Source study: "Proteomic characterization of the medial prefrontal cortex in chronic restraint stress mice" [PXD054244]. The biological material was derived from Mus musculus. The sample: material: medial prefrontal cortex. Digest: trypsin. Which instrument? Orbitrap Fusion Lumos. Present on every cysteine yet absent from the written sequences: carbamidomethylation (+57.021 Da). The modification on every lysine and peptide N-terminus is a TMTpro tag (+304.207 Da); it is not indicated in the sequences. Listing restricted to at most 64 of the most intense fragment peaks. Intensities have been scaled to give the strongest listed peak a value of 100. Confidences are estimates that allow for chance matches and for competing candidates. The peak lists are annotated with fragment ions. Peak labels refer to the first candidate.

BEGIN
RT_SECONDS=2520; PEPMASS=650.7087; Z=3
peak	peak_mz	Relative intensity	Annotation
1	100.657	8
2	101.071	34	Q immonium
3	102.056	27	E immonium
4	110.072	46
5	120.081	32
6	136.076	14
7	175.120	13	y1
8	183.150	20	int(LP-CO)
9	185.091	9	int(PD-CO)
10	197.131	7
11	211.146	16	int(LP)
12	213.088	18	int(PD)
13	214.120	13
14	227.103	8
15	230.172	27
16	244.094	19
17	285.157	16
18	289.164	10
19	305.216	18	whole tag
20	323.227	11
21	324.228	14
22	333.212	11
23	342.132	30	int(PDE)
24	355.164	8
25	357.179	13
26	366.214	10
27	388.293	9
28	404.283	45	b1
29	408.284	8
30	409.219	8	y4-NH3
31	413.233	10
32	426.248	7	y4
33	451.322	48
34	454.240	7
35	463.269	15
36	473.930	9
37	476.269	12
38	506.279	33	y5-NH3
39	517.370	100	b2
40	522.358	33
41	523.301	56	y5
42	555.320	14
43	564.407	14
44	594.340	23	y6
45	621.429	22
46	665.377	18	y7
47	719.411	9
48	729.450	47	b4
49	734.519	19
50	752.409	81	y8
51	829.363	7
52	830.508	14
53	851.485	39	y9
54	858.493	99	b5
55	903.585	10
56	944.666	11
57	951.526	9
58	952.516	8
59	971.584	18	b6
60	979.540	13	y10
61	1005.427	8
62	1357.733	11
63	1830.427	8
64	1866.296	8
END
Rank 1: VLPDELQVSAAPPGPR (firm)
Chemical formula: C81[13C]7H145N21[15N]2O26 | Precursor error: +7.0 ppm | Share of listed intensity explained: 57% | Cleavages seen: 12 of 15 | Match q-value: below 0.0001 | Protein: Immunoglobulin superfamily member 8 (Igsf8, Q8R366) | Observed mass: 1949.104 Da | Residues the ladder does not order: P3-D4, P13-P15